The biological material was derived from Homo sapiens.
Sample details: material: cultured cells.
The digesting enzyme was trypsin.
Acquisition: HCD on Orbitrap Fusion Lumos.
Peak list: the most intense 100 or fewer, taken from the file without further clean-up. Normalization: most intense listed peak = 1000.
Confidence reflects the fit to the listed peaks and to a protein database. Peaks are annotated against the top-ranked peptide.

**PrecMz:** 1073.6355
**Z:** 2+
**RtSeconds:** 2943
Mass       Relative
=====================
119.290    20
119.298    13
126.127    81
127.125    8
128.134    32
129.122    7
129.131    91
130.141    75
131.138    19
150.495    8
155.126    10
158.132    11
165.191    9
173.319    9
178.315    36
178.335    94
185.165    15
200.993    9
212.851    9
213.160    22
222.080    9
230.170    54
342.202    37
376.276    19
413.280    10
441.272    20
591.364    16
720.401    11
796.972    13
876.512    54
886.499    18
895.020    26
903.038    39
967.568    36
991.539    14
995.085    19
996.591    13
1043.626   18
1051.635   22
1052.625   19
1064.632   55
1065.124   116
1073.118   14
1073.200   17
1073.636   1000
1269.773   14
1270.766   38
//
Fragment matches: 376.28 y1 +K(+229.16), 591.36 y3 +TN, 720.40 y4 +E, 876.51 y5 +R, 991.54 y6 +D, 796.97 y9²⁺ +LMK(+229.16), 903.04 y11²⁺ +VL, 967.57 y12²⁺ +E, 213.16 b2 +IV, 342.20 b3 +E, 441.27 b4 +V, 1270.77 b9, 185.17 a2, 413.28 a4, 1064.63 prec-H2O²⁺, 1065.12 prec-NH3²⁺, 1073.64 prec²⁺, 230.17 intact tag, 126.13 reporter, 127.13 reporter, 128.13 reporter, 129.13 reporter, 130.14 reporter, 131.14 reporter
Candidate sequences: {"IVEVLLMK(+229.16)DRETNK(+229.16)": "confident, 99%"}
Formula: C89[13C]8H170N22[15N]2O27S
Calculated mass: 2145.2597 Da
Bonds covered: 9 of 13